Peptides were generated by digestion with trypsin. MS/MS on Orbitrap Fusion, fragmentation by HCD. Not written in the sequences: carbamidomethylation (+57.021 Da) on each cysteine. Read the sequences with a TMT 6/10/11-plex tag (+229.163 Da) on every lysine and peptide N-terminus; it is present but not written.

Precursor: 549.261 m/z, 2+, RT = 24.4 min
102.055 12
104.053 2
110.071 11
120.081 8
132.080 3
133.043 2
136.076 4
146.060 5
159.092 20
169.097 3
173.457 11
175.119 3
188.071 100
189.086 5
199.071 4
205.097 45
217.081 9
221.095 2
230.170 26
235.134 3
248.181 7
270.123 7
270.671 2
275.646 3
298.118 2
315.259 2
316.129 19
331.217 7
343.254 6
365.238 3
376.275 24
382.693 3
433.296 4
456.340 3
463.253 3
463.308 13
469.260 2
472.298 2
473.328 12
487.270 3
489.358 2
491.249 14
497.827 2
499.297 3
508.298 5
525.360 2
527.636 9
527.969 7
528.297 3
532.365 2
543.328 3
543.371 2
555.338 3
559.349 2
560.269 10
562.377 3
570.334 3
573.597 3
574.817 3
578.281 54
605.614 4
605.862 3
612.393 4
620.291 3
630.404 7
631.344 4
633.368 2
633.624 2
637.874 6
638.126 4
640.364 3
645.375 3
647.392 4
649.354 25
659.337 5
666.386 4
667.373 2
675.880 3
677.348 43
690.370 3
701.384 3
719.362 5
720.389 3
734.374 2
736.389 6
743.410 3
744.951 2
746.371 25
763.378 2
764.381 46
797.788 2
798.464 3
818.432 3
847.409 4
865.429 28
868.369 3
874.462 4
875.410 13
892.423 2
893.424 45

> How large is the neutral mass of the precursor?
The expression (m/z − 1.00728) × 2 evaluates to 1096.507 Da.

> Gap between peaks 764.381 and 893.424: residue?
A gap of 129.043 fits glutamate (E), residue mass 129.043.

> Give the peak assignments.
y_1 +W 205.097 | b_1 +T 331.217 | b_2 +C 491.249 | b_3 +S 578.281 | b_4 +V 677.348 | b_5 +S 764.381 | b_6 +E 893.424 | y_2-H2O 316.129 | b_3-H2O 560.269 | b_4-H2O 659.337 | b_5-H2O 746.371 | b_6-H2O 875.410 | a_2 463.253 | a_4 649.354 | a_5 736.389 | a_6 865.429 | imm E 102.055 | imm C(cam) 133.043 | imm W 159.092 | cleaved tag 230.170

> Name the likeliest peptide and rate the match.
- TCSVSEW | 0.99

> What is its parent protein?
Beta-microseminoprotein (MSMB, P08118), residues 106 to 112.

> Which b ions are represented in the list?
b1, b2, b3, b4, b5 and b6.